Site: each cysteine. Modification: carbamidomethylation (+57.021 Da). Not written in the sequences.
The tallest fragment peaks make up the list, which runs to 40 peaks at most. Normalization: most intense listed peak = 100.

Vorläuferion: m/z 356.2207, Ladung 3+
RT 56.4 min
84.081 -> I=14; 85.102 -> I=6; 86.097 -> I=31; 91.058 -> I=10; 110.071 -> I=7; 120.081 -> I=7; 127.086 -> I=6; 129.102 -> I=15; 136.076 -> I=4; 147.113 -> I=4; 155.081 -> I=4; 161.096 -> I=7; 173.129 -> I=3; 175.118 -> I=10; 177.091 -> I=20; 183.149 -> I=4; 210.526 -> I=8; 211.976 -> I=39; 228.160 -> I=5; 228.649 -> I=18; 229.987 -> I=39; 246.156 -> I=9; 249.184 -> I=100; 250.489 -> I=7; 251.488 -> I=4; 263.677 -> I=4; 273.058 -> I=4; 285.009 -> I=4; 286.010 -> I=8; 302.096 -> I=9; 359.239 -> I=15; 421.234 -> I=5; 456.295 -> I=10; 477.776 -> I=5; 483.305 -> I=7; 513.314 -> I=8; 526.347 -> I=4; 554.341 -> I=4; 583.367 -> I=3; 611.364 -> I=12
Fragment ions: {"86.097": "Imm-L/I", "228.649": "y4²⁺", "359.239": "y3", "611.364": "b7", "456.295": "y4", "175.118": "y1", "246.156": "y2", "513.314": "y5", "483.305": "b5", "554.341": "b6", "526.347": "a6", "583.367": "a7"}
Suggested sequence: ALRAAAGPLAR, confident
Modified residues: none
Calculated monoisotopic mass: 1065.6407 Da
Precursor error: -0.4 ppm
Matched intensity: 27%
Bonds covered: 6 of 10
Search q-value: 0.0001
Observed mass: 1065.640 Da
Order taken from the database: A1-A5

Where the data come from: Species listed for the study: Homo sapiens and Mus musculus. The sample was digested using trypsin. Mass spectrometer used: Q Exactive.